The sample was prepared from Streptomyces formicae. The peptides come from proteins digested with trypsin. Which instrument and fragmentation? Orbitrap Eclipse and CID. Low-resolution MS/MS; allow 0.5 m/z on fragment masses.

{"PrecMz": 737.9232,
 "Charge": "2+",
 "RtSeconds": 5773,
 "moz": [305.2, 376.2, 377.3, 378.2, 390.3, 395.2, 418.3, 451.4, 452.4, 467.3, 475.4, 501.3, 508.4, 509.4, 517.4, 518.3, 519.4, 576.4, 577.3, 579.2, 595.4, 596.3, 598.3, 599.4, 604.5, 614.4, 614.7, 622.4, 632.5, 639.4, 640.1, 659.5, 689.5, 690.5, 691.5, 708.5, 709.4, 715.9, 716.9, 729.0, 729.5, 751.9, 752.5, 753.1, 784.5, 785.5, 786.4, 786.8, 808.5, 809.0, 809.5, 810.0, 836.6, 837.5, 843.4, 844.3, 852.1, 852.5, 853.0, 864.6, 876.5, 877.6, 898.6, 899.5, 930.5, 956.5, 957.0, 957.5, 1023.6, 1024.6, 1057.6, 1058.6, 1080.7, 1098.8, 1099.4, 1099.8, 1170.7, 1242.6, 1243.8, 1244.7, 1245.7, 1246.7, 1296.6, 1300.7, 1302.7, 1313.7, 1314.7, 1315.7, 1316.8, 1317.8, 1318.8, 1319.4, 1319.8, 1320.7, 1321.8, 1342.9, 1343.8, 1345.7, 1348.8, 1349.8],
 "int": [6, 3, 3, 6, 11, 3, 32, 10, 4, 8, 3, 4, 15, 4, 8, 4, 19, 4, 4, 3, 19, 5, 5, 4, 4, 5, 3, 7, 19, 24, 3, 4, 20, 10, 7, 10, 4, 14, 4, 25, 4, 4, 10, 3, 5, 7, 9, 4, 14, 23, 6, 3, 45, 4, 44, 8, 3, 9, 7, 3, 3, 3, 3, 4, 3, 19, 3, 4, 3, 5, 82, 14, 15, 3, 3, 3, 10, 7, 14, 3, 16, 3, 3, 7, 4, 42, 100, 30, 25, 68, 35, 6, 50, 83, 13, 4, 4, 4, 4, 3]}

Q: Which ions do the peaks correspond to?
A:
395.2: y3 +YGR
639.4: y5 +PF
786.4: y6 +F
843.4: y7 +G
956.5: y8 +I
1057.6: y9 +T
418.3: b1 +[TMTpro]-L
519.4: b2 +T
632.5: b3 +I
689.5: b4 +G
836.6: b5 +F
1080.7: b7 +PF
1243.8: b8 +Y
1300.7: b9 +G
378.2: y3-NH3
501.3: b2-H2O
614.4: b3-H2O
390.3: a1
604.5: a3
729.0: precursor-H2O++
690.5: b4 M+1
837.5: b5 M+1
844.3: y7 M+1
1058.6: y9 M+1
1244.7: b8 M+1

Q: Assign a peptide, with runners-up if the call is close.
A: [TMTpro]-LTIGFPFYGR [99%]